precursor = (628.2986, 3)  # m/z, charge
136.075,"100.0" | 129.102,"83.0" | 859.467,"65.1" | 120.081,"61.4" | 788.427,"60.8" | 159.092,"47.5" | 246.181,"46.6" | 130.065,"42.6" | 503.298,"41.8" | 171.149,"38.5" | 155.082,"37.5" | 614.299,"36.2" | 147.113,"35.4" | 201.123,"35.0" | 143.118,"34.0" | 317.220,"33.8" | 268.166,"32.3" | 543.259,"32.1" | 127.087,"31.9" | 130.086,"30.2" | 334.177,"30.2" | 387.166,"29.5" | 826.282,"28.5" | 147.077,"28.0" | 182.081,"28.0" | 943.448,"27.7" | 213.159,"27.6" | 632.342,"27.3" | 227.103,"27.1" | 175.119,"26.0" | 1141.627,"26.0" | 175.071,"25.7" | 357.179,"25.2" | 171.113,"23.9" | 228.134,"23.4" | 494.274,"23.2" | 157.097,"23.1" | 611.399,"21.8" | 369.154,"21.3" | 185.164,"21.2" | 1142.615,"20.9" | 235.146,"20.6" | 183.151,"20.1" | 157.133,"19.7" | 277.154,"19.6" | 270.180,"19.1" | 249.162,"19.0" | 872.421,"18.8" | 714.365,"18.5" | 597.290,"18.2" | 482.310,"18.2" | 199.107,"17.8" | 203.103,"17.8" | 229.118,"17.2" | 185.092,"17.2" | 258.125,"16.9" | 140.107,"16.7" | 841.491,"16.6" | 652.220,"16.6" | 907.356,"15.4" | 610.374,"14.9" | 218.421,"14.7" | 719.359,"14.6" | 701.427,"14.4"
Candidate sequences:
1. SSGSGTM(+15.99)SDVVAGVEWAVK [confident]
Modifications: oxidation on M7 | Mass error: -2.1 ppm | Backbone bonds with an ion: 9 of 18 | Stretches of unproven order: G3-D9, G13-V14
Interpreted peaks: {"129.102": "y(1)-H2O", "859.467": "y(8)", "788.427": "y(7)", "159.092": "imm. W", "246.181": "y(2)", "503.298": "y(4)", "147.113": "y(1)", "317.220": "y(3)", "130.086": "y(1)-NH3", "387.166": "int EWA", "826.282": "b(9)", "147.077": "a(2)", "632.342": "y(5)", "175.071": "b(2)", "357.179": "int AGVE", "228.134": "int VAG", "369.154": "int EWA-H2O", "270.180": "int VVA", "907.356": "b(10)-H2O"}

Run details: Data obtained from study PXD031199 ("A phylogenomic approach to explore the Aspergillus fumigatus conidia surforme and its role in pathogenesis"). Proteolytic enzyme: trypsin. Mass spectrometer: Q Exactive HF.